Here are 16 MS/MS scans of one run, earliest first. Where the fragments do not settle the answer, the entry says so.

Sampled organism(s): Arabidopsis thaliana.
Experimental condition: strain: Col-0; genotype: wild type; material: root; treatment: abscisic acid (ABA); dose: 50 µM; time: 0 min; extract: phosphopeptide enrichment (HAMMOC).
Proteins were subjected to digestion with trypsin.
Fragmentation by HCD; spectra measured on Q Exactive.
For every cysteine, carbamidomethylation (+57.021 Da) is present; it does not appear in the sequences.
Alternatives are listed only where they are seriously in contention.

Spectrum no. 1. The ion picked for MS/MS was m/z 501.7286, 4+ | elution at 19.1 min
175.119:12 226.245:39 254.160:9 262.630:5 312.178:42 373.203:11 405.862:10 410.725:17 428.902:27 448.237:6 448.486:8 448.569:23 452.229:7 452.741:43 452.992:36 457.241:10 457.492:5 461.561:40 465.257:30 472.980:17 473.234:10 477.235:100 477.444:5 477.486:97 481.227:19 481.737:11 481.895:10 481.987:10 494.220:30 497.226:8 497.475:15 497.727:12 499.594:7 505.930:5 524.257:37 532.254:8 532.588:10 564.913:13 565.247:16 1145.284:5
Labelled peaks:
y1 +R: 175.12
y2 +H: 312.18
y4 +PD: 524.26
y4++: 262.63
y9+++: 405.86
y11+++ +PE: 481.23
b2 +RP: 254.16
b11+++: 494.22
b13+++ +PD: 564.91
b4-H3PO4: 465.26
parent-H3PO4++++: 477.24
parent-H2O++++: 497.23
parent-NH3++++: 497.48
parent-H3PO4++++ 13C: 477.49
parent-NH3++++ 13C: 497.73
b13+++ 13C: 565.25
ID: RPQT(ph)PETRPRT(ph)PDHR
Estimated confidence: 0.80
Other contenders: RPQT(ph)PET(ph)RPRTPDHR [0.05]
Localization is not certain.

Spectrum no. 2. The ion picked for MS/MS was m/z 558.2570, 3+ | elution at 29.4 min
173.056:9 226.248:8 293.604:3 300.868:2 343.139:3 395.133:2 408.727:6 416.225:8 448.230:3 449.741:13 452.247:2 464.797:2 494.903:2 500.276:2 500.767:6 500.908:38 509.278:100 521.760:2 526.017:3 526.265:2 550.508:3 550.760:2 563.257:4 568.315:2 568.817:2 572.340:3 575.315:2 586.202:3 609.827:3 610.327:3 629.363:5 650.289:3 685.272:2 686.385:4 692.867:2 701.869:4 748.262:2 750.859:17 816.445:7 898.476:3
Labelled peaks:
y7: 816.45
y7++: 408.73
y10++ +PHV: 575.32
y13++ +PSS(ph): 750.86
y13+++: 500.91
b2 +GD: 173.06
y5-H2O: 572.34
y11-H3PO4++: 609.83
y13-H3PO4++: 701.87
internal-PSS(ph)PH: 586.20
internal-PSS(ph)PHV: 685.27
y11-H3PO4++ 13C: 610.33
ID: GDPSS(ph)PHVPEESVKK
Estimated confidence: 0.90
Mods: phosphorylation on S5 | Formula: C68H110N19O28P | Monoisotopic mass: 1671.7505 Da | Backbone bonds with an ion: 3 of 14

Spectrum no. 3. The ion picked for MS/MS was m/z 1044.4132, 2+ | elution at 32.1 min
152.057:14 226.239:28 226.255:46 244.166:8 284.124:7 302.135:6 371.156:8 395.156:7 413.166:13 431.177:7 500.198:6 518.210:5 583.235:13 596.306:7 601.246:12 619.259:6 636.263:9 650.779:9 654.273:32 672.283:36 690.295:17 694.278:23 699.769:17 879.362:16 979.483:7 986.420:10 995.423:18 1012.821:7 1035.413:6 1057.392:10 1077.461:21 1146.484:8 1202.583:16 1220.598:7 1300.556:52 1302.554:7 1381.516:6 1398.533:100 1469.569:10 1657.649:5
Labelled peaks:
y2 +PK: 244.17
y6: 694.28
y8 +GQ: 879.36
y10 +PT: 1077.46
y13 +PGS(ph): 1398.53
y13++: 699.77
y14 +A: 1469.57
y16 +ST: 1657.65
b3 +EAT: 302.14
b4 +E: 431.18
b5 +S: 518.21
b6 +T: 619.26
b7 +A: 690.30
y6-H3PO4: 596.31
y10-H3PO4: 979.48
y11-H3PO4: 1146.48
y13-H3PO4: 1300.56
y13-NH3: 1381.52
y13-H3PO4++: 650.78
b3-H2O: 284.12
b4-H2O: 413.17
b5-H2O: 500.20
b6-H2O: 601.25
b7-H2O: 672.28
parent-H3PO4++: 995.42
parent-H2O++: 1035.41
ID: EATESTAPGS(ph)PTGQGPES(ph)PK
Estimated confidence: 0.99
Mods: phosphorylation on S10 and phosphorylation on S18 | Formula: C79H128N22O40P2 | Monoisotopic mass: 2086.8133 Da | Backbone bonds with an ion: 9 of 19

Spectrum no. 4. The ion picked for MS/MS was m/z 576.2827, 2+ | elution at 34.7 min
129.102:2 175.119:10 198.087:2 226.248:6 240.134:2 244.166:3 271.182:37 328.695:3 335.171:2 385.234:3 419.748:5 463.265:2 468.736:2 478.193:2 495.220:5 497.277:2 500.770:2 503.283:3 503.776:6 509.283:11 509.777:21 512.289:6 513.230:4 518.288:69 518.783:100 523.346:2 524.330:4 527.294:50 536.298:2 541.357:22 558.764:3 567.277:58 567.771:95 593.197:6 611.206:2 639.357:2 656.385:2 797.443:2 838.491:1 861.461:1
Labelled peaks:
y1 +R: 175.12
y4 +PIR: 541.36
y4++: 271.18
y5 +D: 656.39
y5++: 328.70
y6++ +L: 385.23
y7++ +S(ph): 468.74
b5: 611.21
y4-H2O: 523.35
y4-NH3: 524.33
y5-NH3: 639.36
y7-H3PO4: 838.49
y7-H3PO4++: 419.75
y8-H3PO4++: 463.27
b2-H2O: 198.09
b5-H3PO4: 513.23
b5-H2O: 593.20
parent-H3PO4++: 527.29
parent-H2O++: 567.28
parent-NH3++: 567.77
ID: QSS(ph)LDPIRR
Estimated confidence: 0.98
Mods: phosphorylation on S3 | Formula: C44H79N16O18P | Monoisotopic mass: 1150.5496 Da | Backbone bonds with an ion: 5 of 8

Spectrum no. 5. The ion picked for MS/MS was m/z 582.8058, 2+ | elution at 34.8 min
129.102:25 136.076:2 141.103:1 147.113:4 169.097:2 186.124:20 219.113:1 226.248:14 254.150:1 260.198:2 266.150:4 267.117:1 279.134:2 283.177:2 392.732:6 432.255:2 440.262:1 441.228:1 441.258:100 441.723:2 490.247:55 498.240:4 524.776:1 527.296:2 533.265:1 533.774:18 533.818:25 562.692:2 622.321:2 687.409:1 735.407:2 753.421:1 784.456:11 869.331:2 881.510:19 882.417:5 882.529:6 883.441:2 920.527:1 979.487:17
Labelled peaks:
y1 +K: 147.11
y2 +L: 260.20
y8++: 441.72
y9 +P: 979.49
y9++: 490.25
b2 +GK: 186.12
b3 +P: 283.18
y1-H2O: 129.10
y7-H3PO4: 687.41
y8-H3PO4: 784.46
y8-H3PO4++: 392.73
y9-H3PO4: 881.51
y9-H3PO4++: 441.26
b2-NH3: 169.10
b3-NH3: 266.15
b10-H3PO4: 920.53
parent-H3PO4++: 533.82
ID: GKPPLSSAS(ph)LK
Estimated confidence: 0.65
Other contenders: GKPPLSS(ph)ASLK [0.15]; GKPPLS(ph)SASLK [0.15]
Localization is not certain.

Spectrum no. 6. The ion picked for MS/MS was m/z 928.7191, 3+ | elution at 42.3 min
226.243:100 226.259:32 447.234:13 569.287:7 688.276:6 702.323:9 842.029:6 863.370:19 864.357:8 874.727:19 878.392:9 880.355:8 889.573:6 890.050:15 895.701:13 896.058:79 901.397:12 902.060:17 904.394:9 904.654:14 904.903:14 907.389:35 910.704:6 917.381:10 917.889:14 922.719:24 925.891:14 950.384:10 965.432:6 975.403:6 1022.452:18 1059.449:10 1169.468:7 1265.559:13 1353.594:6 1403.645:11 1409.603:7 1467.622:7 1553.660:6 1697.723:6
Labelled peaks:
y4: 447.23
y8: 878.39
y9 +S: 965.43
y10 +G: 1022.45
y12 +GW: 1265.56
y14 +GS: 1409.60
y16 +SG: 1553.66
y18 +GS: 1697.72
y19++ +H: 917.89
y20++ +D: 975.40
y22++ +PA: 1059.45
y26+++: 895.70
b8: 950.38
b13++: 688.28
b23++: 1169.47
b5-H3PO4: 569.29
parent-H3PO4+++: 896.06
parent-CH4SO+++: 907.39
parent-H2O+++: 922.72
ID: VPM(ox)RS(ph)PADHGSSGGSGWGSSQSEGGWK
Estimated confidence: 0.90
Mods: oxidation on M3 and phosphorylation on S5 | Formula: C112H167N36O44PS | Monoisotopic mass: 2783.1395 Da | Backbone bonds with an ion: 12 of 26

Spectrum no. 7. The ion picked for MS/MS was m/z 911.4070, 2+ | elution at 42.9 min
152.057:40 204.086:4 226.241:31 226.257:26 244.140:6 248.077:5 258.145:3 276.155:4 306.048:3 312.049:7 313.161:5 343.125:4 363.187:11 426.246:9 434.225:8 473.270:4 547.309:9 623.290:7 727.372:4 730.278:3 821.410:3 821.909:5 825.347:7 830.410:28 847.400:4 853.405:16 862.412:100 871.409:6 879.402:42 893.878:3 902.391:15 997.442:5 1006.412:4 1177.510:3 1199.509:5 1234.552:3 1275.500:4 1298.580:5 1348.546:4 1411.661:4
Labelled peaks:
y2 +EK: 276.16
y3 +S: 363.19
y4 +A: 434.23
y5 +L: 547.31
y9: 997.44
y11 +SD: 1199.51
y12 +V: 1298.58
y13 +I: 1411.66
b2 +RS: 244.14
b5 +S(ph)IV: 623.29
b7 +SD: 825.35
b11: 1275.50
y2-H2O: 258.15
b3-H3PO4: 313.16
b4-H3PO4: 426.25
b7-H3PO4: 727.37
b11-H3PO4: 1177.51
parent-H3PO4++: 862.41
parent-CH4SO++: 879.40
parent-H2O++: 902.39
ID: RSS(ph)IVSDM(ox)STDLASEK
Estimated confidence: 0.80
Other contenders: RS(ph)SIVSDM(ox)STDLASEK [0.05]
Localization is not certain.

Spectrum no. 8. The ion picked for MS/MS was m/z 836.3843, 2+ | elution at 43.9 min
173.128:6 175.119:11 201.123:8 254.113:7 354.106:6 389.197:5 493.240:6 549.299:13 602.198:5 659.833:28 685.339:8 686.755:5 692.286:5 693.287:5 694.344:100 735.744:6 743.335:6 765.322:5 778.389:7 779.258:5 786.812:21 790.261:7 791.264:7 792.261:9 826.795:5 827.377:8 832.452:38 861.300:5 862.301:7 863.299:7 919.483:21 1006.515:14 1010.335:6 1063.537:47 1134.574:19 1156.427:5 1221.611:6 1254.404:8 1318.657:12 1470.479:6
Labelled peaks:
y1 +R: 175.12
y5: 549.30
y8 +PSV: 832.45
y9 +S: 919.48
y10 +S: 1006.52
y11 +G: 1063.54
y12 +A: 1134.57
y13 +S: 1221.61
y14 +P: 1318.66
y14++: 659.83
y15++ +S(ph): 743.34
b3 +VSS(ph): 354.11
y15-H3PO4++: 694.34
parent-H2O++: 827.38
internal-SI-CO: 173.13
internal-SI: 201.12
ID: VSS(ph)PSAGSSPSVSSSIR
Estimated confidence: 0.98
Mods: phosphorylation on S3 | Formula: C64H111N20O30P | Monoisotopic mass: 1670.7513 Da | Backbone bonds with an ion: 10 of 16

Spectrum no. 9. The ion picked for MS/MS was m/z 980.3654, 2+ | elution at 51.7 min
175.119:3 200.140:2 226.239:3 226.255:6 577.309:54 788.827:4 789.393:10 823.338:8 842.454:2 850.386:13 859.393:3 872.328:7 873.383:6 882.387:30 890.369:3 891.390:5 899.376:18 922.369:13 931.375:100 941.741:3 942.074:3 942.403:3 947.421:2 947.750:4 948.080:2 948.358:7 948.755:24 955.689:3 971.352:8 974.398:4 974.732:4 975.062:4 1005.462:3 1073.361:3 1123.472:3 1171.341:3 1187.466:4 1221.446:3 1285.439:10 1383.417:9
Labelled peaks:
y1 +R: 175.12
y5: 577.31
y7 +PD: 789.39
y9 +SE: 1005.46
y13++: 788.83
y14++ +S(ph): 872.33
b9: 1171.34
b11 +PD: 1383.42
y14-H3PO4++: 823.34
b9-H3PO4: 1073.36
b11-H3PO4: 1285.44
parent-H3PO4++: 931.38
parent-CH4SO++: 948.36
parent-H2O++: 971.35
ID: TDS(ph)M(ox)RS(ph)TSEPDPFASR
Estimated confidence: 0.50
Other contenders: TDS(ph)M(ox)RST(ph)SEPDPFASR [0.30]; TDSM(ox)RS(ph)T(ph)SEPDPFASR [0.05]
Localization is not certain.

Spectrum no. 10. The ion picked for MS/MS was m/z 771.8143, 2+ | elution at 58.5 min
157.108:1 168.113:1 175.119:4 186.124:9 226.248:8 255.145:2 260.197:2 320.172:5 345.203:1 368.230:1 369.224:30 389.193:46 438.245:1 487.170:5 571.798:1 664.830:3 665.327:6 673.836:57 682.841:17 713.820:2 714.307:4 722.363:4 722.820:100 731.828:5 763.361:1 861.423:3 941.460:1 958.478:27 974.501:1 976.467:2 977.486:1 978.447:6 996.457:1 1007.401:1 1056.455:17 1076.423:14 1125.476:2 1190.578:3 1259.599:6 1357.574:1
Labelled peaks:
y1 +R: 175.12
y3 +PP: 369.22
y8: 1056.46
b2 +RY: 320.17
b3 +S(ph): 487.17
b7: 1007.40
y1-H2O: 157.11
y2-NH3: 255.15
y4-H3PO4: 438.25
y7-H3PO4: 861.42
y8-H3PO4: 958.48
y9-H3PO4: 1125.48
b3-H3PO4: 389.19
b8-H3PO4: 1076.42
parent-H3PO4++: 722.82
ID: RYS(ph)PPYYS(ph)PPR
Estimated confidence: 0.99
Mods: phosphorylation on S3 and phosphorylation on S8 | Formula: C65H93N17O23P2 | Monoisotopic mass: 1541.6105 Da | Backbone bonds with an ion: 5 of 10

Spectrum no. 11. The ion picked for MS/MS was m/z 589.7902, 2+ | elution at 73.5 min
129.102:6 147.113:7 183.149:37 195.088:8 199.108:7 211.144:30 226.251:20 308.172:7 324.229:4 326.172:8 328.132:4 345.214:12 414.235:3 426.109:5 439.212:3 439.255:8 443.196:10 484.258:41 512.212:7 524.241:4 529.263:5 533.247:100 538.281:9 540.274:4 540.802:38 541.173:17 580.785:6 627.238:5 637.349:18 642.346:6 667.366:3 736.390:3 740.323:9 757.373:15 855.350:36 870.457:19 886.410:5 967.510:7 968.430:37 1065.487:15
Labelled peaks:
y1 +K: 147.11
y3 +PT: 345.21
y4 +S(ph): 512.21
y5 +D: 627.24
y6 +I: 740.32
y7 +D: 855.35
y8 +L: 968.43
y9 +P: 1065.49
y9++: 533.25
b2 +LP: 211.14
b3 +L: 324.23
b4 +D: 439.26
b6 +ID: 667.37
y1-H2O: 129.10
y4-H3PO4: 414.24
y5-H3PO4: 529.26
y6-H3PO4: 642.35
y7-H3PO4: 757.37
y8-H3PO4: 870.46
y9-H3PO4: 967.51
y9-H3PO4++: 484.26
y9-H2O++: 524.24
b7-H3PO4: 736.39
a2: 183.15
parent-H3PO4++: 540.80
parent-H2O++: 580.79
internal-PT: 199.11
internal-PLD: 326.17
ID: LPLDIDS(ph)PTK
Estimated confidence: 0.99
Mods: phosphorylation on S7 | Formula: C49H84N11O20P | Monoisotopic mass: 1177.5632 Da | Backbone bonds with an ion: 8 of 9

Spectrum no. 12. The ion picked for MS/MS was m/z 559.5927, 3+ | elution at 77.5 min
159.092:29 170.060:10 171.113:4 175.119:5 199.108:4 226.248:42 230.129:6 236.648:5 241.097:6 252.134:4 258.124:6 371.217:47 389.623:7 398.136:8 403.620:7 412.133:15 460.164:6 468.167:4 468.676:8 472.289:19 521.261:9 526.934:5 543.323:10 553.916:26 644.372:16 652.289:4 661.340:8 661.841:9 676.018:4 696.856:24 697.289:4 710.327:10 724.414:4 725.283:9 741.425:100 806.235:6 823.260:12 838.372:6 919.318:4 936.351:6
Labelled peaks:
y1 +R: 175.12
y4 +PSL: 472.29
y4++: 236.65
y5 +A: 543.32
y6 +T: 644.37
y7 +P: 741.43
y7++: 371.22
y12++: 710.33
b2 +WA: 258.12
b6: 823.26
b6++: 412.13
b7 +I: 936.35
b7++: 468.68
y12-H3PO4++: 661.34
y13-H3PO4++: 696.86
b6-H3PO4: 725.28
b7-H3PO4: 838.37
a2: 230.13
parent-H3PO4+++: 526.93
parent-NH3+++: 553.92
internal-PT-CO: 171.11
internal-PT: 199.11
Imm-W: 159.09
y12-H3PO4++ 13C: 661.84
ID: WAS(ph)CTHIPTAPSLR
Estimated confidence: 0.65
Other contenders: WASCT(ph)HIPTAPSLR [0.35]
Localization is not certain.

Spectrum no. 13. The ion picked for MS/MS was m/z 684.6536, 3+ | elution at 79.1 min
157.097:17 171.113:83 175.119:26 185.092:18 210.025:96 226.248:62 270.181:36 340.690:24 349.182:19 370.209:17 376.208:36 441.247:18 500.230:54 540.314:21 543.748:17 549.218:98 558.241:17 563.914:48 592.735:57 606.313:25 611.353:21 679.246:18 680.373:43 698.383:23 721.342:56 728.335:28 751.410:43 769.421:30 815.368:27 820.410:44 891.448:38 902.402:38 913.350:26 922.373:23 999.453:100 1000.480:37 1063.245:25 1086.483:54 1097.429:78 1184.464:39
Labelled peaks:
y1 +R: 175.12
y3 +SS: 349.18
y5 +S(ph)Y: 679.25
y7 +SF: 913.35
y9 +PS: 1097.43
y9++: 549.22
y10 +S: 1184.46
y10++: 592.74
b2 +VA: 171.11
b3 +V: 270.18
b7: 540.31
b8 +A: 611.35
b9 +S: 698.38
b10 +A: 769.42
y6-H3PO4: 728.34
y7-H3PO4: 815.37
y8-H3PO4: 902.40
y9-H3PO4: 999.45
y9-H3PO4++: 500.23
y10-H3PO4: 1086.48
y10-H3PO4++: 543.75
b9-H2O: 680.37
b10-H2O: 751.41
internal-SP-CO: 157.10
internal-SP: 185.09
ID: VAVAGAAASAVSPSSFS(ph)YSSR
Estimated confidence: 0.90
Mods: phosphorylation on S17 | Formula: C85H135N24O33P | Monoisotopic mass: 2050.9361 Da | Backbone bonds with an ion: 12 of 20

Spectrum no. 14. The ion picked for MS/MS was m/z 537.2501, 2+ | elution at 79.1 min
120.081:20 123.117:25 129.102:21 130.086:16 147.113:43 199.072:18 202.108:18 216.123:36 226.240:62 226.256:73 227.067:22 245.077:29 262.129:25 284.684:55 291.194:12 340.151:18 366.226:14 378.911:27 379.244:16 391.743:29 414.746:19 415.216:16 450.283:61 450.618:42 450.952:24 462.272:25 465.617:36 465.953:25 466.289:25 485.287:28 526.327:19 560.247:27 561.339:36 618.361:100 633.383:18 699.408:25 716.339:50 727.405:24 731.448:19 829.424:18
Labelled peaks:
y1 +K: 147.11
y4 +S(ph)FV: 560.25
y6 +GV: 716.34
y7 +L: 829.42
y7++: 415.22
b2 +ED: 245.08
y1-H2O: 129.10
y1-NH3: 130.09
y4-H3PO4: 462.27
y5-H3PO4: 561.34
y6-H3PO4: 618.36
y7-H3PO4: 731.45
y7-H3PO4++: 366.23
b2-H2O: 227.07
b3-H2O: 340.15
Imm-F: 120.08
ID: EDLGVS(ph)FVK
Estimated confidence: 0.99
Mods: phosphorylation on S6 | Formula: C45H73N10O18P | Monoisotopic mass: 1072.4842 Da | Backbone bonds with an ion: 4 of 8

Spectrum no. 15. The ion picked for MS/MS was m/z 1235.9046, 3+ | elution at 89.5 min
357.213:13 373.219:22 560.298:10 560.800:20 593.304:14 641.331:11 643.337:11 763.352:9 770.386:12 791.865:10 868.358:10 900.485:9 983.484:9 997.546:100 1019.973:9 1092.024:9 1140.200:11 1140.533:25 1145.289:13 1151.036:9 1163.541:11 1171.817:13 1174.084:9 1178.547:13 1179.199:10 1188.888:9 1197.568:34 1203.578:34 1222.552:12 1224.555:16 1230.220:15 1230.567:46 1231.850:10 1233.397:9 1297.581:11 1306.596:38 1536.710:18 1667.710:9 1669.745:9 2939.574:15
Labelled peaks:
y3 +PTR: 373.22
y5 +GY: 593.30
y8 +PPI: 900.49
y9 +P: 997.55
y13++: 763.35
y14++ +G: 791.87
y15 +S: 1669.75
y31+++: 1140.20
b13: 1536.71
y21-H2O++: 1140.53
parent-NH3+++: 1230.22
internal-VEK: 357.21
ID: (ac)-MNPSEQNHLSVEKPSQTSSGPYTS(ph)PPPIGYPTR
Estimated confidence: 0.80

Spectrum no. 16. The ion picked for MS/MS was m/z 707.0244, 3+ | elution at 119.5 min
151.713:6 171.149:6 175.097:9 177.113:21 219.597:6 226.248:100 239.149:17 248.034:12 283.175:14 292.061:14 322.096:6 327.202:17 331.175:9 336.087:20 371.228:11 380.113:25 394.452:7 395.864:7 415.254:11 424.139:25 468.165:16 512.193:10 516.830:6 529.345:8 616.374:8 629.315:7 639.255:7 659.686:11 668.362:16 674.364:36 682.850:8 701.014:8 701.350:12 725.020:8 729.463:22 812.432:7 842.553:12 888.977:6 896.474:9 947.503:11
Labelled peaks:
y4: 529.35
y5 +S: 616.37
y6 +L: 729.46
y7 +L: 842.55
y14++: 812.43
b11++: 639.26
y16-H3PO4++: 896.47
parent-H3PO4+++: 674.36
parent-H2O+++: 701.01
parent-NH3+++: 701.35
ID: KTS(ph)VDDQASQHLLSLLQR
Estimated confidence: 0.50
Other contenders: KTSVDDQAS(ph)QHLLSLLQR [0.35]; KT(ph)SVDDQASQHLLSLLQR [0.05]
Localization is not certain.